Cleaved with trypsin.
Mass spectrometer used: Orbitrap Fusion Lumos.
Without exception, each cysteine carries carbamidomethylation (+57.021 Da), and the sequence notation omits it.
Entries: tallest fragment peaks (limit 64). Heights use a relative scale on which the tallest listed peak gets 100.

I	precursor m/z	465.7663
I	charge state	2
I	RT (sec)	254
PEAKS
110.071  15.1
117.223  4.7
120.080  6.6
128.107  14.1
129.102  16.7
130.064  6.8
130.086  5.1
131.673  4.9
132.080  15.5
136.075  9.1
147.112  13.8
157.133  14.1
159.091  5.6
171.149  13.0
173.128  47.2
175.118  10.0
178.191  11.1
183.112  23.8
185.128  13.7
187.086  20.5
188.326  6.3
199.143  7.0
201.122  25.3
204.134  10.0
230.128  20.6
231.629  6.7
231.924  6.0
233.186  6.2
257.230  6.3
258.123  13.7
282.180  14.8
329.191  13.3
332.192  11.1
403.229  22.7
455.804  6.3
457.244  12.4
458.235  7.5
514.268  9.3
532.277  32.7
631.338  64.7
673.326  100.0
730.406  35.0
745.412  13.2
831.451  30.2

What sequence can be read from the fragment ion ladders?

The precursor appears at m/z 465.7663 with charge 2+; its neutral mass is 929.518 Da.

y series, read from the C-terminus, starting from water plus a proton (19.018):
y1 147.112: +128.094 = K
y2 204.134: +57.022 = G
y3 332.192: +128.058 = Q
y4 403.229: +71.037 = A
y6 631.338: +228.109 = a gap, perhaps D + L/I, or E + V, or M + P
y7 730.406: +99.068 = V
y8 831.451: +101.045 = T
From: last y ion; to: whole peptide (MH+); difference: 99.07 = V

So far the sequence reads VTV<gap 228.109>AQGK, with masses in place of the unread parts.

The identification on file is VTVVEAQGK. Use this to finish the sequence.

- VE: calculated 228.111, observed 228.109
The whole peptide comes to 929.518 Da, against 929.518 measured.

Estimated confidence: very high
Interpreted peaks: 129.102 = y1-H2O | 130.086 = y1-NH3 | 147.112 = y1 | 171.149 = internal-VV-CO | 173.128 = a2 | 183.112 = b2-H2O | 199.143 = internal-VV | 201.122 = b2 | 204.134 = y2 | 258.123 = y5-NH3^2 | 282.180 = b3-H2O | 332.192 = y3 | 403.229 = y4 | 631.338 = y6 | 730.406 = y7 | 831.451 = y8